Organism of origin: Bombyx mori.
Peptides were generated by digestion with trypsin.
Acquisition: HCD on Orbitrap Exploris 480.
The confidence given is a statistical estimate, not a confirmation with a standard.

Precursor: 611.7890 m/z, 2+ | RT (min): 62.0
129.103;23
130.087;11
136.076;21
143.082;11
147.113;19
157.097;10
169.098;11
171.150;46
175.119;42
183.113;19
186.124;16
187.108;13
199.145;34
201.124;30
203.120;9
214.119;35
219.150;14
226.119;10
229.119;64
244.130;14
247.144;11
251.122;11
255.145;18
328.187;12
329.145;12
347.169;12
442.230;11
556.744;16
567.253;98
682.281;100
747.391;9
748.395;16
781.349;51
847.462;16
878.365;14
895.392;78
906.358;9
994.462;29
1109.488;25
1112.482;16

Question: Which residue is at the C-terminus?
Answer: Arginine, R.

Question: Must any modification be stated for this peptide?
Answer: Nope.

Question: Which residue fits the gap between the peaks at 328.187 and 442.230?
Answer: It works out to 114.043, which fits asparagine (N) (residue mass 114.043).

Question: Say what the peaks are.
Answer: 136.08 (imm Y), 175.12 (y1), 186.12 (int. VN-28), 201.12 (a2), 214.12 (int. VN), 229.12 (b2), 328.19 (b3), 329.15 (int. DVN), 347.17 (y3), 442.23 (b4), 567.25 (y5), 682.28 (y6), 781.35 (y7), 878.37 (y8-17), 895.39 (y8), 994.46 (y9), 1109.49 (y10)

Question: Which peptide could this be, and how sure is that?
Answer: LDVNVDGYGDR
P(correct): 99%

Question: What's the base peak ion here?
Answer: m/z 682.281 corresponds to y6, i.e. the last 6 residues (DGYGDR), charge 1+.

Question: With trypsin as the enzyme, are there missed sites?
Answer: No site was missed.

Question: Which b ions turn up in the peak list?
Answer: b2, b3 and b4.